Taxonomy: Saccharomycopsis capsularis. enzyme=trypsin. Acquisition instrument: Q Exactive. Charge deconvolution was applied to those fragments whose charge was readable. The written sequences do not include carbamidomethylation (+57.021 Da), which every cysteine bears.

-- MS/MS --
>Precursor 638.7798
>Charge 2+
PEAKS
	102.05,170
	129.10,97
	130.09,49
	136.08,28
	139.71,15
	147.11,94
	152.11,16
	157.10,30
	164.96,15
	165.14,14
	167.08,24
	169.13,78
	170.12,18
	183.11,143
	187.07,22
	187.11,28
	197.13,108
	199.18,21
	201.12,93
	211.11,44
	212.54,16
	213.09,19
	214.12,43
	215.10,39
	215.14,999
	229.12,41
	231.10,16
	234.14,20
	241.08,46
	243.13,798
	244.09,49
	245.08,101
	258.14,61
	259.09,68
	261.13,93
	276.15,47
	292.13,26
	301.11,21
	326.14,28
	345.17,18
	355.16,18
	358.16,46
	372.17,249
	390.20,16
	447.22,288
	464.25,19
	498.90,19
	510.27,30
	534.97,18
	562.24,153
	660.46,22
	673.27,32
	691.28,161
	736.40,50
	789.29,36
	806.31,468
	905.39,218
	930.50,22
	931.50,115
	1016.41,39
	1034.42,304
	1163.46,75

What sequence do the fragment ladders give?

In neutral form, the 2+ precursor at m/z 638.7798 has a mass of 1275.545 Da.

y series from the C-terminal end, starting value H2O + H+ (19.018):
y1 147.11: +128.09 = K
y2 276.15: +129.04 = E
y3 390.20: +114.05 = N
y4 447.22: +57.02 = G
y6 691.28: +244.06 = a gap consistent with D + E
y7 806.31: +115.03 = D
y8 905.39: +99.08 = V
y9 1034.42: +129.03 = E
y10 1163.46: +129.04 = E
Last y -> MH+ (whole peptide): 113.09 = L/I

From a start of one proton (1.007), the b ions read from the N-terminal end:
b2 243.13: +242.12 = a gap consistent with E + L/I, or K + N
b3 372.17: +129.04 = E

From these steps alone: LEEVD[244.06 Da]GNEK. Mass does not tell L from I, so L stands for either.

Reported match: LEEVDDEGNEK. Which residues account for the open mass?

- DE: calculated 244.070, observed 244.06
Whole peptide: calculated 1275.547 Da, measured 1275.545.

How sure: probable, 95%
Peak assignments:
- 147.11: y1
- 276.15: y2
- 390.20: y3
- 447.22: y4
- 691.28: y6
- 806.31: y7
- 905.39: y8
- 1034.42: y9
- 1163.46: y10
- 243.13: b2
- 372.17: b3
- 129.10: y1-H2O
- 130.09: y1-NH3
- 258.14: y2-H2O
- 673.27: y6-H2O
- 789.29: y7-NH3
- 1016.41: y9-H2O
- 215.14: a2
- 187.07: internal EG
- 187.11: internal VD-CO
- 201.12: internal EV-CO
- 211.11: internal EV-H2O
- 215.10: internal VD
- 229.12: internal EV
- 231.10: internal EE-CO
- 241.08: internal EE-H2O
- 244.09: internal NE
- 245.08: internal DE
- 259.09: internal EE
- 301.11: internal EGN
- 358.16: internal EEV
- 102.05: imm E